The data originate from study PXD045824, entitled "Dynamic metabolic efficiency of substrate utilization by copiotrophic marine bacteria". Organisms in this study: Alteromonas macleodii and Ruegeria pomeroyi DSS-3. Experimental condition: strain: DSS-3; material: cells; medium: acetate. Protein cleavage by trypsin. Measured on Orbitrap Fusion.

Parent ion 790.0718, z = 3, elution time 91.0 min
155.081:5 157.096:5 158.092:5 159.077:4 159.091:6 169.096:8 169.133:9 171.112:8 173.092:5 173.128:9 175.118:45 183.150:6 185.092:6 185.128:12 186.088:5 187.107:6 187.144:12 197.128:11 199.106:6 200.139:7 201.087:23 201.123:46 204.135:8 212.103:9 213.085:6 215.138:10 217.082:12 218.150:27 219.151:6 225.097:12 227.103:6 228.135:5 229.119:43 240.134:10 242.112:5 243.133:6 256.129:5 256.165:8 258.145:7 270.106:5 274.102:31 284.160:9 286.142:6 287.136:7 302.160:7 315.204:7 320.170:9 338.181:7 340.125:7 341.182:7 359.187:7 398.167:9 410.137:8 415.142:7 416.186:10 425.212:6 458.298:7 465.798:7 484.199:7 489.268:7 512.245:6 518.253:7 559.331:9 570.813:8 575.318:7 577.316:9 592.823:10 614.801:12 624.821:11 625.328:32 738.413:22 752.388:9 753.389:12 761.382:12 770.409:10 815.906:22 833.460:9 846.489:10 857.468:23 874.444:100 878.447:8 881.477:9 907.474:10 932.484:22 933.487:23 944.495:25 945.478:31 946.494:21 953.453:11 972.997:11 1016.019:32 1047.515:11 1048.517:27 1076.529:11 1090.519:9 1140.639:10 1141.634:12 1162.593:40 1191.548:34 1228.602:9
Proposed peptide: ISHSSLLPDGQAPVSPSAIAAEAK, carrying a sodium ion in place of a proton (+21.982 Da) at an undetermined site, 40%
Measured neutral mass: 2367.194 Da
Annotated peaks: a2 at 173.128, y2-H2O at 200.139, b2 at 201.123, y2 at 218.150, internal PSA at 256.129, internal AIA at 256.165, internal PVS at 284.160, b3-H2O at 320.170, b3 at 338.181, b4 at 425.212, y5 at 489.268, b5 at 512.245, y12^2 at 570.813, b12^2 at 614.801, b6 at 625.328, b7 at 738.413, y17^2 at 815.906, y9 at 857.468, y10 at 944.495, y21^2 at 1016.019, y12 at 1140.639, y12 iso1 at 1141.634, b12 at 1228.602